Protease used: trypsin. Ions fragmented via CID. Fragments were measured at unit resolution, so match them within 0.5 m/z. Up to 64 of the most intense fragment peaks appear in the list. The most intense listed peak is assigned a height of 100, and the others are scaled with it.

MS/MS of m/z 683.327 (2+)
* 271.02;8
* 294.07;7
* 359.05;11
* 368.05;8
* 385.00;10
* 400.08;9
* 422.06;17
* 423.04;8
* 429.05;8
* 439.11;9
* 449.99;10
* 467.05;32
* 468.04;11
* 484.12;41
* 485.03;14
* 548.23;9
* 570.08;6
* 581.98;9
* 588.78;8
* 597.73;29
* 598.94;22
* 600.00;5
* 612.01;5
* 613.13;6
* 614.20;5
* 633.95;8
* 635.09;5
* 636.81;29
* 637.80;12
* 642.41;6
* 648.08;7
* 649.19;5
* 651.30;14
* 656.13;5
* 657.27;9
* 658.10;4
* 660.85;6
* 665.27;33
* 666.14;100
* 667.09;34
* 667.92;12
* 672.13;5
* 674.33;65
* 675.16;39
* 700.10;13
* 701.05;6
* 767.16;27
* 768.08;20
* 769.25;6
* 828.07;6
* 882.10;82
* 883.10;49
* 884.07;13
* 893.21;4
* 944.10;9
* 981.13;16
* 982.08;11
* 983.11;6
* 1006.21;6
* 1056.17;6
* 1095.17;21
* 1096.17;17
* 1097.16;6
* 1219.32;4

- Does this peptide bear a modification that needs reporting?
  Yes. Modification(s): oxidation on M12.

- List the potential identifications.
  GNVNVDTPFGAM[Oxidation]K
Confidence: 99%

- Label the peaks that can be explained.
  - 666.14: y(6)
- 882.10: y(8)
- 674.33: precursor-H2O^2+
- 883.10: y(8) iso1
- 484.12: b(5)
- 667.09: y(6) iso1
- 467.05: b(5)-NH3
- 597.73: y(11)^2+
- 767.16: y(7)
- 1095.17: y(10)
- 1096.17: y(10) iso1
- 422.06: y(4)
- 981.13: y(9)
- 485.03: b(5) iso1
- 700.10: b(7)
- 468.04: b(5)-NH3 iso1
- 982.08: y(9) iso1
- 385.00: b(4)
- 944.10: b(9)
- 581.98: b(6)-NH3
- 548.23: y(10)^2+
- 368.05: b(4)-NH3
- 271.02: b(3)
- 588.78: y(11)-H2O^2+
- 648.08: y(6)-H2O
- 294.07: y(2)
- 701.05: b(7) iso1
- 672.13: a(7)
- 1219.32: b(12)

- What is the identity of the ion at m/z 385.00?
  The peak at m/z 385.00 is b(4): the first 4 residues (GNVN), charge 1+.

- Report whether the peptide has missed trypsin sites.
  No missed sites.

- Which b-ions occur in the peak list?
  b3, b4, b5, b7, b9 and b12.